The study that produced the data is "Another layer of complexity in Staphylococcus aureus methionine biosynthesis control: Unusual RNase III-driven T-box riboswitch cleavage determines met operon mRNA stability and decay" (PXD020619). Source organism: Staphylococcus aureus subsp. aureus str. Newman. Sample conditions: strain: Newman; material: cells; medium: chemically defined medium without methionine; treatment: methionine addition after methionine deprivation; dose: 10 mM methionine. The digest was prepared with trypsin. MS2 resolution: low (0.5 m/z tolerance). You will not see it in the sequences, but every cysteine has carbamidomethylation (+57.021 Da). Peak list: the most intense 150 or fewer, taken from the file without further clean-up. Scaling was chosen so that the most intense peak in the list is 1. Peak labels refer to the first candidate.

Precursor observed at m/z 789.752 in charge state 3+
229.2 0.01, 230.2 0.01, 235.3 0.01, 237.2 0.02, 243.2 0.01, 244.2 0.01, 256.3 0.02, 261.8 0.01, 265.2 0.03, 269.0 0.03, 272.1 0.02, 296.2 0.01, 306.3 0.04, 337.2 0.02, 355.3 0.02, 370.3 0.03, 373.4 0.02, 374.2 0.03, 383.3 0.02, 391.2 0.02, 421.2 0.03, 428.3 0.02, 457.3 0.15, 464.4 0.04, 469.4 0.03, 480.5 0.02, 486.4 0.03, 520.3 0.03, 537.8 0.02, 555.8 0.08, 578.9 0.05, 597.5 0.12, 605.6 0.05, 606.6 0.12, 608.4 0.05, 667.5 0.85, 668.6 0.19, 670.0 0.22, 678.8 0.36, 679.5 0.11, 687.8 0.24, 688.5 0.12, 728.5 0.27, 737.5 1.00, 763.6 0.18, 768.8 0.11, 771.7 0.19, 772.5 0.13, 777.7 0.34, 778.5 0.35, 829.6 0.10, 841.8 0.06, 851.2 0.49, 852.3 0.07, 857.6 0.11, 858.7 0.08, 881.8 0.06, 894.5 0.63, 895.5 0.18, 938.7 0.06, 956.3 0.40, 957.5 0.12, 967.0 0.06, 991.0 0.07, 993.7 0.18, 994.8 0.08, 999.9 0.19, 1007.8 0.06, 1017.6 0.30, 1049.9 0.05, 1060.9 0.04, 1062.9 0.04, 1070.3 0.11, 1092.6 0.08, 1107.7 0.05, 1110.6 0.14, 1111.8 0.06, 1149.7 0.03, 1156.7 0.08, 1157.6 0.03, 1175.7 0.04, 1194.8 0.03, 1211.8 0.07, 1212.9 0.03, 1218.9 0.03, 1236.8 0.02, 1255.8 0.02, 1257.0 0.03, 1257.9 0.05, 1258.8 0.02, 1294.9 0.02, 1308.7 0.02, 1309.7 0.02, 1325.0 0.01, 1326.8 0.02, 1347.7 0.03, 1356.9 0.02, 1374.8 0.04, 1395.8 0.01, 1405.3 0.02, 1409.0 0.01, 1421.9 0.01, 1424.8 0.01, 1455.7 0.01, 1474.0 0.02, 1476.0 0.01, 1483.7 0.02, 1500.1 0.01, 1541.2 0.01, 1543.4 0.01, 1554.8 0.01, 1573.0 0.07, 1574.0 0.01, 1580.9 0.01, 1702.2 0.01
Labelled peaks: 737.5 b13++, 667.5 y6, 894.5 y8, 851.2 b15++, 956.3 b17++, 678.8 y12++, 728.5 b6 or b13-H2O++, 687.8 b12++, 670.0 y12-H2O++, 999.9 b18++, 668.6 y6 13C, 993.7 y9, 895.5 y8 13C, 457.3 y4, 1110.6 b10, 606.6 b11++, 597.5 b11-H2O++, 1070.3 y19++, 857.6 b7, 1156.7 y10, 1092.6 b10-H2O, 994.8 y9 13C, 858.7 b7 13C, 555.8 b10++, 1211.8 b11, 578.9 y10++, 1374.8 b12, 1157.6 y10 13C, 1212.9 b11 13C, 370.3 y3, 1356.9 y12
Candidate peptides:
1) EVTFK(+8)DEPGVTYVVQPISTNK(+8) (very strong)
Mods: a heavy SILAC label on K5 and a heavy SILAC label on K21; Formula: C94[13C]12H167N21[15N]4O35; Theoretical neutral mass: 2366.2340 Da; Bonds covered: 10 of 20; Neutral mass: 2366.234 Da